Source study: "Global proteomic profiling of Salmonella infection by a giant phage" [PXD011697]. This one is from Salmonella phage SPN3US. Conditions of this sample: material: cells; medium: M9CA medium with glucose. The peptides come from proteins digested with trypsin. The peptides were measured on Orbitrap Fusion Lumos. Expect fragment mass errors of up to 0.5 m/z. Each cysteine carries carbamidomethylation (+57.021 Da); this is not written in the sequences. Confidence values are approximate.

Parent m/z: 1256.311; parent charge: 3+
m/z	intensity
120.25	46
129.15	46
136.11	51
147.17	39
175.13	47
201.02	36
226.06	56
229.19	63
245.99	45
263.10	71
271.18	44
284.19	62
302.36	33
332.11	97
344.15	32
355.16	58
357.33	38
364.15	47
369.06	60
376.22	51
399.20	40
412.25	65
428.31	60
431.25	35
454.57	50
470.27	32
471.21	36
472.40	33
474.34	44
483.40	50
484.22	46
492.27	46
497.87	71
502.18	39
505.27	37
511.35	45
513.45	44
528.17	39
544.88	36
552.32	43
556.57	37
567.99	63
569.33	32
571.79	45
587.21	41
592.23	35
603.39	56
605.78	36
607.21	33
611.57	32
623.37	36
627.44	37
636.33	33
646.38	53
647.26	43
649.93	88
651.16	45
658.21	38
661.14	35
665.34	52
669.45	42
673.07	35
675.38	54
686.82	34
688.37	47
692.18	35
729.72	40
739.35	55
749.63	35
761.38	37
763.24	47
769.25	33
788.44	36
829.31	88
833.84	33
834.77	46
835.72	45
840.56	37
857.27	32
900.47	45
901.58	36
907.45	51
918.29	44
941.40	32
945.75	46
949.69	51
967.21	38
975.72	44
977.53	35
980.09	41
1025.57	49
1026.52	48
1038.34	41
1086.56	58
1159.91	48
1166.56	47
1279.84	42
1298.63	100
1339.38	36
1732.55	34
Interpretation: QEVAPWVDLQIVAFPQEGVLSYPNGEALLEEAVR
Estimated confidence: high
PTMs: none | Molecular formula: C172H264N42O53 | Calculated mass: 3765.9254 Da | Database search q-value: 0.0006 | Neutral mass: 3765.911 Da | Stretches of unproven order: Q1-V3, P5-Q10, I11-A13, F14-N24, G25-E26, E31-V33
Matched peaks:
y7: 829.31
b4: 428.31
y10: 1086.56
y5: 603.39
imm Y: 136.11
y21^2: 1159.91
b10: 1166.56
y1: 175.13
imm F: 120.25
y8: 900.47
y4: 474.34
b3: 357.33